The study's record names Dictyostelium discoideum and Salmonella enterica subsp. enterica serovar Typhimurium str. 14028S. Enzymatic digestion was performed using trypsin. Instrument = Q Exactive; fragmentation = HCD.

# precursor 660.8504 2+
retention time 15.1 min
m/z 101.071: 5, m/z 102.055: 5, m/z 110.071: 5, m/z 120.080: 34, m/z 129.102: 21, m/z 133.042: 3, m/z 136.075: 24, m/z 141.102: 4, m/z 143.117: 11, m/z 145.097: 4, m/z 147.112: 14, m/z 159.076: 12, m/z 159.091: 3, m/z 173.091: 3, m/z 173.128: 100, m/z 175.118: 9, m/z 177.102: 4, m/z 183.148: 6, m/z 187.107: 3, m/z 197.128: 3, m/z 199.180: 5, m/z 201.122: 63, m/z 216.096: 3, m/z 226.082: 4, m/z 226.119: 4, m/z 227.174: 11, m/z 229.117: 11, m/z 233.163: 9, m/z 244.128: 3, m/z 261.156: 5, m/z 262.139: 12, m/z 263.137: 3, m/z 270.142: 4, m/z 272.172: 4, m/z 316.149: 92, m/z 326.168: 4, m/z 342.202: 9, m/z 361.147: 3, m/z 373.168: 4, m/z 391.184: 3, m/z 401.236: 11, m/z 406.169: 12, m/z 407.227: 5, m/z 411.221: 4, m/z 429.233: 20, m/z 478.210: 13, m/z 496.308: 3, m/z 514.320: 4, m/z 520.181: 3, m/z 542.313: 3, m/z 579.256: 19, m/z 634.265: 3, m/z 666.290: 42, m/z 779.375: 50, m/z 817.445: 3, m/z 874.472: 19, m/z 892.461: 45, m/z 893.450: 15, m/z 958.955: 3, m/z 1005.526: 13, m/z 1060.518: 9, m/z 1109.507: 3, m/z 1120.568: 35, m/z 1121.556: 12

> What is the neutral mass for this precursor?
The value is 1319.686 Da, the product of (m/z − 1.00728) and 2.

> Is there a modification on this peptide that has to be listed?
No, there is none to report.

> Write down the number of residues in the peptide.
It contains 12 residues.

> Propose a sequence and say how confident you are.
1. SLDILLSTSEDK: high, 99%

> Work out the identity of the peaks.
147.112 = y1 | 262.139 = y2 | 391.184 = y3 | 478.210 = y4 | 579.256 = y5 | 666.290 = y6 | 779.375 = y7 | 892.461 = y8 | 1120.568 = y10 | 201.122 = b2 | 316.149 = b3 | 429.233 = b4 | 542.313 = b5 | 129.102 = y1-H2O | 244.128 = y2-H2O | 373.168 = y3-H2O | 411.221 = b4-H2O | 173.128 = a2 | 401.236 = a4 | 514.320 = a5 | 199.180 = int. IL-CO | 227.174 = int. IL | 229.117 = int. LD | 342.202 = int. LDI | 102.055 = imm E